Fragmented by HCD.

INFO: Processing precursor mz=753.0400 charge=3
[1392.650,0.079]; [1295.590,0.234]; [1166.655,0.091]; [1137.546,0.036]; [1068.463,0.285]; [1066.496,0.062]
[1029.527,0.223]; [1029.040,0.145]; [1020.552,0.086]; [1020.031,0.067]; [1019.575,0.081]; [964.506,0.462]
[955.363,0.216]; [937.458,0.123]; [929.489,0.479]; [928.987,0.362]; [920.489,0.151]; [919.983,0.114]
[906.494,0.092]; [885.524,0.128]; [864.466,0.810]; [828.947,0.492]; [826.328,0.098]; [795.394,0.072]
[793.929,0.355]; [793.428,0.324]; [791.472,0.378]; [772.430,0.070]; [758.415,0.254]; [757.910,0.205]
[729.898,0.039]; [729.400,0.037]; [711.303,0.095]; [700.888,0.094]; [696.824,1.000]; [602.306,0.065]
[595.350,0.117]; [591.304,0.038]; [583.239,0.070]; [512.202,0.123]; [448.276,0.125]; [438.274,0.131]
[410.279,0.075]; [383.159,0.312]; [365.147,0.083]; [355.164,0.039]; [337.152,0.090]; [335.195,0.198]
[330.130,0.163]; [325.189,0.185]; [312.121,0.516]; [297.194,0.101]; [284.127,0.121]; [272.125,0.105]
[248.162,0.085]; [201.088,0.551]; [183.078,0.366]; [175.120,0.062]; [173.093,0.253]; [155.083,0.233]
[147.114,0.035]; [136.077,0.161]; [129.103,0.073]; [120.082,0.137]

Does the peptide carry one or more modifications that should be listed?
No, there is none to report.

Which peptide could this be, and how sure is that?
1. EAEAEAAAGGPHFLDPVFLSTK: 90%

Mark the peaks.
imm F 120.082
y1-H2O+ 129.103
y1+ 147.114
int. GP 155.083
a2+ 173.093
b2-H2O+ 183.078
b2+ 201.088
y2+ 248.162
int. AEA 272.125
b3-H2O+ 312.121
b3+ 330.130
y3+ 335.195
b4-H2O+ 383.159
y4+ 448.276
b5-H2O+ 512.202
b6-H2O+ 583.239
y5+ 595.350
y12++ 700.888
y13++ 729.400
y13++ isotope 729.898
y14++ 757.910
y14++ isotope 758.415
y7+ 791.472
y15++ 793.428
y15++ isotope 793.929
y16++ 828.947
y17++ 864.466
y8+ 906.494
y18-H2O++ 919.983
y18-H2O++ isotope 920.489
y18++ 928.987
y18++ isotope 929.489
y19++ 964.506
y20-H2O++ 1020.031
y10+ 1166.655

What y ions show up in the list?
y1, y2, y3, y4, y5, y7, y8, y10, y12, y13, y14, y15, y16, y17, y18 and y19.